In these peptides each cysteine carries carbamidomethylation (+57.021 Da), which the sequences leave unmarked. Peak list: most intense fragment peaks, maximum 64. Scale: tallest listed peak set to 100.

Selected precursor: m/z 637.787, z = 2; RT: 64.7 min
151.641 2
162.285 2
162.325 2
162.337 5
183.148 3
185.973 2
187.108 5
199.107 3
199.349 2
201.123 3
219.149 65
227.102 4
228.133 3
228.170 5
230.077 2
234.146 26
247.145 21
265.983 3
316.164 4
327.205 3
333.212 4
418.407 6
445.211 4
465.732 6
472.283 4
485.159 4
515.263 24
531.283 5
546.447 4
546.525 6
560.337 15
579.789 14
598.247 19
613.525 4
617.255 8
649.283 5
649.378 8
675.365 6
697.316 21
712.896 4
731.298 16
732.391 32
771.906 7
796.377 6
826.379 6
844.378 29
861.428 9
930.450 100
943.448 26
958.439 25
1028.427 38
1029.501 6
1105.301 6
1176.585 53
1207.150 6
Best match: FVS[Phospho]EGDGGIVKS
Estimated confidence: tentative, 50%
Close rivals: FVS[Phospho]EGDGGLVKS (tentative, 50%)
I/L variants: identical fragment masses.
Neutral mass: 1273.559 Da
Explained peaks (best match): {"234.146": "y2+ +KS", "333.212": "y3+ +V", "560.337": "y6+ +GGI", "675.365": "y7+ +D", "732.391": "y8+ +G", "861.428": "y9+ +E", "1028.427": "y10+ +S[Phospho]", "247.145": "b2+ +FV", "930.450": "y10-H3PO4+", "465.732": "y10-H3PO4++", "515.263": "y11-H3PO4++", "316.164": "b3-H3PO4+", "445.211": "b4-H3PO4+", "617.255": "b6-H3PO4+", "731.298": "b8-H3PO4+", "844.378": "b9-H3PO4+", "943.448": "b10-H3PO4+", "219.149": "a2+", "228.133": "int GGI", "228.170": "int VK", "230.077": "int GDG"}

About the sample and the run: Species sampled: Carassius carassius. Cleaved with trypsin. The peptides were measured on Q Exactive.